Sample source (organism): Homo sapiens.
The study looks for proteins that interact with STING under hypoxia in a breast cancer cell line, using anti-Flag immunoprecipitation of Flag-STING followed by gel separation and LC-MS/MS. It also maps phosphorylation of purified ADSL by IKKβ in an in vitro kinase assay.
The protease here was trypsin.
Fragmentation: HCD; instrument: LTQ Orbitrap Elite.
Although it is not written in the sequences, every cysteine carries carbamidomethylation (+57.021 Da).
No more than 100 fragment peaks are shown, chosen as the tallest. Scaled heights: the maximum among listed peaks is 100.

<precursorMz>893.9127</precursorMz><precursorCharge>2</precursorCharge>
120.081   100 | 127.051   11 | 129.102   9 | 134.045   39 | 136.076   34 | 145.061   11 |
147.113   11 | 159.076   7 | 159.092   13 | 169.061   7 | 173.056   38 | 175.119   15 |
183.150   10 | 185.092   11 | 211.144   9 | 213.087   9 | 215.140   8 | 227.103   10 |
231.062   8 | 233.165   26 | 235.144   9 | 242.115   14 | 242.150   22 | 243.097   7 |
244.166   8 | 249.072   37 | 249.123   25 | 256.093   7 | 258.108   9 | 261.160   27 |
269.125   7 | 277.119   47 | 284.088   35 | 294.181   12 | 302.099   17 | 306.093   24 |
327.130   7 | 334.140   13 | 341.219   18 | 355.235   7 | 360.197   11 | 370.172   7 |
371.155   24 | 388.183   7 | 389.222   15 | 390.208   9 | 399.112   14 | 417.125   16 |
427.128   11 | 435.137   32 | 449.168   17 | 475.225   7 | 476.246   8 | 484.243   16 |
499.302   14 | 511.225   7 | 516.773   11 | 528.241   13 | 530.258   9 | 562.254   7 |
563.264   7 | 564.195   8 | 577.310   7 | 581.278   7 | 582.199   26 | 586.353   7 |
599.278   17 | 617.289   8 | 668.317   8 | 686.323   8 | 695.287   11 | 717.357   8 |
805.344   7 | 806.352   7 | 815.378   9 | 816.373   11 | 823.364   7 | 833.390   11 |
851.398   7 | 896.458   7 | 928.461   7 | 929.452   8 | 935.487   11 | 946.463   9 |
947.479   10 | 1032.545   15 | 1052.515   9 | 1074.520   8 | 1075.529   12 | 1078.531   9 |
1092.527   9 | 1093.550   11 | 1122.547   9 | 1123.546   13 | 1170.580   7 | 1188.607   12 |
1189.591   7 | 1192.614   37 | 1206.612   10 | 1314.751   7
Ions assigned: 120.081 -> immonium F | 134.045 -> y1 | 159.076 -> b2 | 231.062 -> y2-H2O | 242.115 -> b3-H2O | 249.072 -> y2 | 284.088 -> internal EGD-H2O | 302.099 -> internal EGD | 306.093 -> y3 | 334.140 -> internal FEG | 355.235 -> internal LQL | 388.183 -> internal TGTQ | 417.125 -> y4-H2O | 435.137 -> y4 | 449.168 -> internal FEGD | 528.241 -> b6-H2O | 564.195 -> y5-H2O | 582.199 -> y5 | 599.278 -> b7-H2O | 617.289 -> b7 | 695.287 -> y6 | 805.344 -> y7-H2O | 851.398 -> b9 | 946.463 -> b10-H2O | 1074.520 -> b11-H2O | 1092.527 -> b11
Shortlist: {"GTTGTQASFLQLFEGDD": "99%"}
Modifications: none
Molecular formula: C77H115N19O30
Monoisotopic mass: 1785.8057 Da
Precursor mass error: +2.9 ppm
Cleavages seen: 9 of 16
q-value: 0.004
Protein: Adenylosuccinate lyase (ADSL, P30566)
Position in protein: 200-216
Species: Homo sapiens
Order taken from the database: G1-T2, T3-A7, S8-F9, L10-Q11